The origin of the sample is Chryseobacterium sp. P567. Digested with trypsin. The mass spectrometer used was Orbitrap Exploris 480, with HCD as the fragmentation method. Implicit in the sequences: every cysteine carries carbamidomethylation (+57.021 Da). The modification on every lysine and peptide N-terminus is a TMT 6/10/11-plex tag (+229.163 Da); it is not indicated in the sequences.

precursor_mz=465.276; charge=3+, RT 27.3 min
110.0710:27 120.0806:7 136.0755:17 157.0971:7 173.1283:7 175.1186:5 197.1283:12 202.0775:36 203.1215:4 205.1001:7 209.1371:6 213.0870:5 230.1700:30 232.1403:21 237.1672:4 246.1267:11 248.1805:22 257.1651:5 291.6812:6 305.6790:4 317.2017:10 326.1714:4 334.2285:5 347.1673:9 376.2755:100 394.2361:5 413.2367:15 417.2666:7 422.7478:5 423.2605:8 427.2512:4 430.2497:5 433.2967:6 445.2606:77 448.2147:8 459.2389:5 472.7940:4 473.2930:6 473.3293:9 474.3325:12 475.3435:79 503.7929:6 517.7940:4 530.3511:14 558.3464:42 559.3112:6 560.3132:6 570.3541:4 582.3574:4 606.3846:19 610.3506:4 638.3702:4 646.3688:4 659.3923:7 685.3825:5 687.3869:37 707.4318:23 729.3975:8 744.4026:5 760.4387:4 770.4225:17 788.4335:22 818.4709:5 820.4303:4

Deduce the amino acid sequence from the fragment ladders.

Precursor: m/z 465.276; charge: 3+; neutral mass: 1392.806 Da.

The y-ion series, read from the C-terminus, with a start of 19.018 (water plus a proton):
y1 376.2755: +357.2577 = K(+229.16)
y2 475.3435: +99.0680 = V
y3 606.3846: +131.0411 = M
y4 707.4318: +101.0472 = T
Gap between the last y ion and the whole peptide (MH+): 686.38 = an unassigned stretch

b series | from N-terminus | start H+ (1.007):
b1 317.2017: +316.1944 = S with the terminal +229.16
b2 445.2606: +128.0589 = Q
b3 558.3464: +113.0858 = L/I
b4 687.3869: +129.0405 = E
b5 788.4335: +101.0466 = T
From the last b ion up to MH+ less water: 587.37 = an unassigned stretch

matched_peptide = SQIETMVK; calculated_mass = 1392.805 Da. Note that the steps do not separate L from I.

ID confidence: secure, 99%
Labelled peaks: 376.2755 (y1); 475.3435 (y2); 606.3846 (y3); 707.4318 (y4); 317.2017 (b1); 445.2606 (b2); 558.3464 (b3); 687.3869 (b4); 788.4335 (b5); 818.4709 (y5-H2O); 427.2512 (b2-H2O); 770.4225 (b5-H2O); 417.2666 (a2); 530.3511 (a3); 659.3923 (a4); 760.4387 (a5); 230.1700 (cleaved tag)